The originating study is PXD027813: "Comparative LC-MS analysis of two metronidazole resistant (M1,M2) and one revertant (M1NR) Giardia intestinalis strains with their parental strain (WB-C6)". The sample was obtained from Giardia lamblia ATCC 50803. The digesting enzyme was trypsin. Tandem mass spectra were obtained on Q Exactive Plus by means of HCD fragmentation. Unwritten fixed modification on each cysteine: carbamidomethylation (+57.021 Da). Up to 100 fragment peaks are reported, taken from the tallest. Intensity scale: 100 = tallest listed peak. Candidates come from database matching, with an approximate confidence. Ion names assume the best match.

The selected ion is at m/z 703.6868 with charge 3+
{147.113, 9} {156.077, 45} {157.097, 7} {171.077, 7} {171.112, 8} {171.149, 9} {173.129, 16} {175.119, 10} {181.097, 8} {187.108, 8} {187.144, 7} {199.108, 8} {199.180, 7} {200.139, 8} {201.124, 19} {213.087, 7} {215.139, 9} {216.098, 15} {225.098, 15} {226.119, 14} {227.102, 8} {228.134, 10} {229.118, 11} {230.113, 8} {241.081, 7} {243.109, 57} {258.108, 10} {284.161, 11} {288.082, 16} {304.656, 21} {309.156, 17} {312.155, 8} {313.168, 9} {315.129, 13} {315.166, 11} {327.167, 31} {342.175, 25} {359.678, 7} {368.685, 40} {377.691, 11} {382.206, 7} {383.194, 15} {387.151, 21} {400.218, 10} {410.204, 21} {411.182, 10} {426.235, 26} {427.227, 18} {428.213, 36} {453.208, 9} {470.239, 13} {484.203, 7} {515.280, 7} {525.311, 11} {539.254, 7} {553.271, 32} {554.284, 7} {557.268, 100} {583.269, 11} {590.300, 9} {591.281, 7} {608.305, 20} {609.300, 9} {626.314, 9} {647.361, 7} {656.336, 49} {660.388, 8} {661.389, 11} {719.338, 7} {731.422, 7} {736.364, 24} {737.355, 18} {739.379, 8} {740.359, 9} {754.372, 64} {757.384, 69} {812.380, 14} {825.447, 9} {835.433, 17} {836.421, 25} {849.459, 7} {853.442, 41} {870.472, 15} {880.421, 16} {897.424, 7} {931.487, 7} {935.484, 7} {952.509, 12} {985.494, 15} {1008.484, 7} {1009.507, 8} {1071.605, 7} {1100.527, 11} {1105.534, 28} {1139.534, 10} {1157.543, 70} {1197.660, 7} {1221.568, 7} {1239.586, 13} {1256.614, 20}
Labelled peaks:
* 156.077 = y(1) +H
* 243.109 = y(2) +S
* 342.175 = y(3) +V
* 470.239 = y(4) +Q
* 557.268 = y(5) +S
* 656.336 = y(6) +V
* 757.384 = y(7) +T
* 870.472 = y(8) +L
* 985.494 = y(9) +D
* 1100.527 = y(10) +D
* 1157.543 = y(11) +G
* 1256.614 = y(12) +V
* 258.108 = b(2) +QE
* 315.129 = b(3) +G
* 428.213 = b(4) +L
* 626.314 = b(6) +PT
* 754.372 = b(7) +Q
* 853.442 = b(8) +V
* 952.509 = b(9) +V
* 1239.586 = b(12) +GDD
* 225.098 = y(2)-H2O
* 453.208 = y(4)-NH3
* 539.254 = y(5)-H2O
* 739.379 = y(7)-H2O
* 740.359 = y(7)-NH3
* 427.227 = y(8)-NH3^2+
* 1139.534 = y(11)-H2O
* 241.081 = b(2)-NH3
* 410.204 = b(4)-H2O
* 608.305 = b(6)-H2O
* 736.364 = b(7)-H2O
* 835.433 = b(8)-H2O
* 836.421 = b(8)-NH3
* 935.484 = b(9)-NH3
* 1221.568 = b(12)-H2O
* 230.113 = a(2)
* 400.218 = a(4)
* 825.447 = a(8)
* 157.097 = int(VG)
* 171.112 = int(GL)
* 173.129 = int(TV-CO)
* 181.097 = int(PT-H2O)
* 187.108 = int(VS)
* 187.144 = int(LT-CO)
* 199.108 = int(PT)
* 200.139 = int(QV-CO)
* 201.124 = int(TV)
* 215.139 = int(LT)
* 216.098 = int(SQ)
* 228.134 = int(QV)
* 229.118 = int(DL)
* 288.082 = int(GDD)
* 309.156 = int(PTQ-H2O)
* 315.166 = int(VSQ)
* 327.167 = int(PTQ)
* 387.151 = int(VGDD)
* 426.235 = int(PTQV)
Candidate peptides:
#1 QEGLPTQVVGDDLTVSQVSH [near certain]
Elemental formula: C89H145N25O34 | Calculated mass: 2108.0386 Da | Error: -0.0 ppm | Explained intensity: 71% | Bonds covered: 17 of 19 | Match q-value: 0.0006 | Protein: phosphopyruvate hydratase (GL50803_0011118, E2RTS6) | Observed mass: 2108.039 Da | Peptide ends: one end was not made by the enzyme | Order taken from the database: Q1-E2, P5-T6